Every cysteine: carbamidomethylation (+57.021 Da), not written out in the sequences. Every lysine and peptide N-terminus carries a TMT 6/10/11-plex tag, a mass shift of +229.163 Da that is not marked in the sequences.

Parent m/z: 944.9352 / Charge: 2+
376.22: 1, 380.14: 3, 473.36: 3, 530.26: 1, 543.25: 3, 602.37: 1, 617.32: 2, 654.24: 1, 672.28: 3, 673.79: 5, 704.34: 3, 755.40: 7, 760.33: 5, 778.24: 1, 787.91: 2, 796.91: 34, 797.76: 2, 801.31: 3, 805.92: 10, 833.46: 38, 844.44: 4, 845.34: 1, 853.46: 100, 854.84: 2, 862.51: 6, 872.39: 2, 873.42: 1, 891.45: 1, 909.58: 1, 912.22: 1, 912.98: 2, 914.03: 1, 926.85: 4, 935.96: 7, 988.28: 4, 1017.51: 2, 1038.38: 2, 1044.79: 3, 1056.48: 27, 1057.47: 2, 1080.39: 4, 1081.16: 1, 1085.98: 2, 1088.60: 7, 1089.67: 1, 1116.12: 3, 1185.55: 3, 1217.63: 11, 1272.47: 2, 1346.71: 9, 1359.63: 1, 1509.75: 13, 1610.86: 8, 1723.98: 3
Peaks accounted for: y3 = 380.14, y4 = 543.25, y5 = 672.28, y6 = 801.31, y7 = 872.39, y9 = 1056.48, y10 = 1185.55, b5 = 704.34, b6 = 833.46, b8 = 1017.51, b9 = 1088.60, b10 = 1217.63, b11 = 1346.71, b12 = 1509.75, b13 = 1610.86, b14 = 1723.98, y9-H2O = 1038.38, parent-H2O++ = 935.96, y7 iso1 = 873.42, y9 iso1 = 1057.47, b9 iso1 = 1089.67
Putative peptide: AQTSSEPSAEEYTLM(+15.99) (99%)
Chemical formula: C76[13C]4H126N17[15N]O32S
Calculated monoisotopic mass: 1887.8611 Da
Mass error: -2.8 ppm
Share of listed intensity explained: 41%
Protein: Glutamate--cysteine ligase catalytic subunit (Gclc, P19468)
Residues: 504-518
Taxon: Rattus norvegicus
Precursor neutral mass: 1887.856 Da
Specificity: one end was not made by the enzyme
Stretches of unproven order: A1-S5, P7-S8

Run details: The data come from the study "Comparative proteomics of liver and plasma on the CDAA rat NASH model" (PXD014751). Species sampled: Rattus norvegicus. Digested with trypsin. Acquisition: CID on Orbitrap Fusion Lumos. Fragment tolerance: 0.5 m/z.